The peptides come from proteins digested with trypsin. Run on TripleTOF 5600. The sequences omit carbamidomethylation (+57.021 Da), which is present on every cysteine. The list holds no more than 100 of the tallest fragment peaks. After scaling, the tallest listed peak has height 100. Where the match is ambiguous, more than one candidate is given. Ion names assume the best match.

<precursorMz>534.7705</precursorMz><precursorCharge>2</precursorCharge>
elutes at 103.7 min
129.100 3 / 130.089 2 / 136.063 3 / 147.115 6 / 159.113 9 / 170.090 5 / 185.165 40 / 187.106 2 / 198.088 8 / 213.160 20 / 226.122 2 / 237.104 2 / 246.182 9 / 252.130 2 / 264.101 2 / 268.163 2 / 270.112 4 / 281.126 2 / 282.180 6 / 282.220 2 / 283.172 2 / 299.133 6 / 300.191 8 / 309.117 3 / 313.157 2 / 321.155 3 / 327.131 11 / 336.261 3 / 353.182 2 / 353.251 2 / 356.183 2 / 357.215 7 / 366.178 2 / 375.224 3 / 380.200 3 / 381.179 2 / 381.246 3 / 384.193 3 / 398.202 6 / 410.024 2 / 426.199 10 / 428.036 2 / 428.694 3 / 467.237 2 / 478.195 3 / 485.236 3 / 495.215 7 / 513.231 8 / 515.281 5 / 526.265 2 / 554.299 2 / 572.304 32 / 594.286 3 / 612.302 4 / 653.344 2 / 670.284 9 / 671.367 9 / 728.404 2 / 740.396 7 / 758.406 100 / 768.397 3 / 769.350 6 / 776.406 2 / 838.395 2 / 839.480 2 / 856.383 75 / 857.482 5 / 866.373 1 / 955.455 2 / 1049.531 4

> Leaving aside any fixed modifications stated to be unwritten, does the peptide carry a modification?
Yes, the peptide has phosphorylation on S6.

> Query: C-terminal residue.
That is lysine (K).

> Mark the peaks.
  147.115 y1 +K
  246.182 y2 +V
  375.224 y3 +E
  670.284 y6 +GS(ph)A
  769.350 y7 +V
  856.383 y8 +S
  428.694 y8 2+
  955.455 y9 +V
  213.160 b2 +LV
  300.191 b3 +S
  357.215 y3-H2O
  515.281 y5-H3PO4
  572.304 y6-H3PO4
  327.131 y6-NH3 2+
  671.367 y7-H3PO4
  758.406 y8-H3PO4
  857.482 y9-H3PO4
  282.180 b3-H2O
  381.246 b4-H2O
  185.165 a2
  526.265 parent-NH3 2+
  159.113 internal-VS-CO
  187.106 internal-VS

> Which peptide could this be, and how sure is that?
LVSVGS(ph)AEVK
Probability: 0.99
Other possibilities: none found

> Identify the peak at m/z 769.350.
The annotation at m/z 769.350 is y7, which stands for the last 7 residues (VGSAEVK), charge 1+.